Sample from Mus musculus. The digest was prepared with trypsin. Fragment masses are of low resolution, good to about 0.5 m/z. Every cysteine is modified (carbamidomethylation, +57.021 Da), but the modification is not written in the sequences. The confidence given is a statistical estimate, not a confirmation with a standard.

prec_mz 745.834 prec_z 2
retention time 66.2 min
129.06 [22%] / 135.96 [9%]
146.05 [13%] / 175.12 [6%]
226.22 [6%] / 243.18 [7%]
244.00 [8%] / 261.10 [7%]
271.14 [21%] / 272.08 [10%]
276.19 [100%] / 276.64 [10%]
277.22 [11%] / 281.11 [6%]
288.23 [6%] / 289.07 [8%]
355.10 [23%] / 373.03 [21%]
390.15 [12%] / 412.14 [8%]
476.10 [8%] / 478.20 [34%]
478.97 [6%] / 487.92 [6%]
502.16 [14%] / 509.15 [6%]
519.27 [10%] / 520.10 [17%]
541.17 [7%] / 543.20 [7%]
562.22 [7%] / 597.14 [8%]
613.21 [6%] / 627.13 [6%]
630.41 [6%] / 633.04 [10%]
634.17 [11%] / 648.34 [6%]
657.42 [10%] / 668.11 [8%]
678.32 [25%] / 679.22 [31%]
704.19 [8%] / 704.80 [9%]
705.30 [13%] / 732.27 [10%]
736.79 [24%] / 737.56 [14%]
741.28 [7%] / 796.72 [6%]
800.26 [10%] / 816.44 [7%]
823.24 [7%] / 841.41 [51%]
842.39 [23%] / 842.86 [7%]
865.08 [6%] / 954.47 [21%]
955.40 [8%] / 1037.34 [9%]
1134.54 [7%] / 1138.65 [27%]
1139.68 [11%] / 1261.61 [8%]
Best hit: QCTM[+15.9949]IYSISDTR, 0.99
PTMs: oxidation on M4; Chemical formula: C60H99N17O23S2; Monoisotopic mass: 1489.6541 Da; Backbone bonds with an ion: 8 of 11; Species: Mus musculus; Measured neutral mass: 1489.653 Da; Stretches of unproven order: Q1-C2, S7-I8, S9-D10
Peak labels: 135.96: immonium Y; 175.12: y1+; 261.10: a2+; 271.14: b2-H2O+; 276.19: y2+; 289.07: b2+; 373.03: b3-NH3+; 390.15: b3+; 478.20: y4+; 509.15: a4+; 519.27: b4-H2O+; 520.10: b4-NH3+; 678.32: y6+; 736.79: prec-H2O++; 841.41: y7+; 842.39: y7+ isotope; 954.47: y8+; 955.40: y8+ isotope